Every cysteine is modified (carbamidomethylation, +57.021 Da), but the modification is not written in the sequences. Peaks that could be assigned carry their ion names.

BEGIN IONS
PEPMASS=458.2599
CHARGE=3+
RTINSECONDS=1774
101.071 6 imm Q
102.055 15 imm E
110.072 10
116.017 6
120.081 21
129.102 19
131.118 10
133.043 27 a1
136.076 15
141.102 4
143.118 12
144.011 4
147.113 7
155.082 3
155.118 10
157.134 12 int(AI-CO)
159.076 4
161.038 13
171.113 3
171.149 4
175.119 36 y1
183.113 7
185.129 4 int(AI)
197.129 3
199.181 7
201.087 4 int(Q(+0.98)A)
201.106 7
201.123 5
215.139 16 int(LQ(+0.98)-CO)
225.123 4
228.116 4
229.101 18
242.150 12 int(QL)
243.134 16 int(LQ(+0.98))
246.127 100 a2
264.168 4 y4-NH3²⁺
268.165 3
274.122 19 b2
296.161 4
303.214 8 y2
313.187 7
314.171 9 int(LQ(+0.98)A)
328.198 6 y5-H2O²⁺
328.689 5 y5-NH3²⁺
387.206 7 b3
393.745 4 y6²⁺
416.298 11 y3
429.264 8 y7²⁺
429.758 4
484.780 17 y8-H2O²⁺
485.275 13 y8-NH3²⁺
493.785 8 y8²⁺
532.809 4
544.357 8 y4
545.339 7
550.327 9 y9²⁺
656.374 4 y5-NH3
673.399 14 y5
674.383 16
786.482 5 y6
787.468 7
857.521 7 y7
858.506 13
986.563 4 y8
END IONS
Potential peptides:
1. CLLQ(+0.98)AIEQLKR - fairly high, 90%
2. CLLQAIEQ(+0.98)LKR - very low, 10%
The fragments leave the site open.
Elemental formula: C59H105N17O18S
Error: +2.5 ppm
Intensity explained: 61%
Backbone bonds with an ion: 9 of 10
Order not shown by the fragments: C1-L2

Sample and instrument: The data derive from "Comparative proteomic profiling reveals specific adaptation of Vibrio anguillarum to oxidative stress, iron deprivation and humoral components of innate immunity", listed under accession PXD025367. The sample: organism: Vibrio anguillarum. Enzymatic digestion was performed using trypsin. Precursors were fragmented using HCD; instrument: Q Exactive.